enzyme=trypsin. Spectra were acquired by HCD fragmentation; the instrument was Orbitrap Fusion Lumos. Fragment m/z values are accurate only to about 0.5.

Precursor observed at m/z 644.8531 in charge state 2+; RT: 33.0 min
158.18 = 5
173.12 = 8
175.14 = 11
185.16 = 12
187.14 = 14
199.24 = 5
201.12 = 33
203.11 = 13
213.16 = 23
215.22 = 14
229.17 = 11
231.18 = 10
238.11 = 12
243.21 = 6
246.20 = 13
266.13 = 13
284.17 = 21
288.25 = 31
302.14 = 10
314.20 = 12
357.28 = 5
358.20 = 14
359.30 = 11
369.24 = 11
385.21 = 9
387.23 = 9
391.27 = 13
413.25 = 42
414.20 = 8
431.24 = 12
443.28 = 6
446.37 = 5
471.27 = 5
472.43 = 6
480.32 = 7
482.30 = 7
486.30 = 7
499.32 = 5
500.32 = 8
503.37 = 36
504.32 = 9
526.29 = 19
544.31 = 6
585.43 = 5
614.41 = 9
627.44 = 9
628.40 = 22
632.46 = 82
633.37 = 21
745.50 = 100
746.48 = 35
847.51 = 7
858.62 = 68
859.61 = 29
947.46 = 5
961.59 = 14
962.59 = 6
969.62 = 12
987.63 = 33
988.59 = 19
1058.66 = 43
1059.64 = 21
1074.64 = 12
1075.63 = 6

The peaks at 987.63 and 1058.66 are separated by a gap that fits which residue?
Observed 71.03, residue mass 71.04, matched to alanine (A).

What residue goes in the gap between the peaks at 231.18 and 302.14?
Observed 70.96, residue mass 71.04, matched to alanine (A).

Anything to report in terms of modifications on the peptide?
None.

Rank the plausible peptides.
#1 ETAELIEGSIVK, secure, 99%

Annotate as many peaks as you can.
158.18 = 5 unassigned
173.12 = 8 unassigned
175.14 = 11 unassigned
185.16 = 12 unassigned
187.14 = 14 unassigned
199.24 = 5 unassigned
201.12 = 33 unassigned
203.11 = 13 a2
213.16 = 23 b2-H2O
215.22 = 14 unassigned
229.17 = 11 y2-NH3
231.18 = 10 b2
238.11 = 12 unassigned
243.21 = 6 unassigned
246.20 = 13 y2
266.13 = 13 unassigned
284.17 = 21 b3-H2O
288.25 = 31 unassigned
302.14 = 10 b3
314.20 = 12 unassigned
357.28 = 5 unassigned
358.20 = 14 unassigned
359.30 = 11 y3
369.24 = 11 unassigned
385.21 = 9 unassigned
387.23 = 9 unassigned
391.27 = 13 unassigned
413.25 = 42 b4-H2O
414.20 = 8 unassigned
431.24 = 12 b4
443.28 = 6 unassigned
446.37 = 5 y4
471.27 = 5 unassigned
472.43 = 6 unassigned
480.32 = 7 unassigned
482.30 = 7 unassigned
486.30 = 7 y5-NH3
499.32 = 5 unassigned
500.32 = 8 unassigned
503.37 = 36 y5
504.32 = 9 y5 iso1
526.29 = 19 b5-H2O
544.31 = 6 b5
585.43 = 5 unassigned
614.41 = 9 y6-H2O
627.44 = 9 unassigned
628.40 = 22 unassigned
632.46 = 82 y6
633.37 = 21 y6 iso1
745.50 = 100 y7
746.48 = 35 y7 iso1
847.51 = 7 unassigned
858.62 = 68 y8
859.61 = 29 y8 iso1
947.46 = 5 unassigned
961.59 = 14 unassigned
962.59 = 6 unassigned
969.62 = 12 y9-H2O
987.63 = 33 y9
988.59 = 19 y9 iso1
1058.66 = 43 y10
1059.64 = 21 y10 iso1
1074.64 = 12 unassigned
1075.63 = 6 unassigned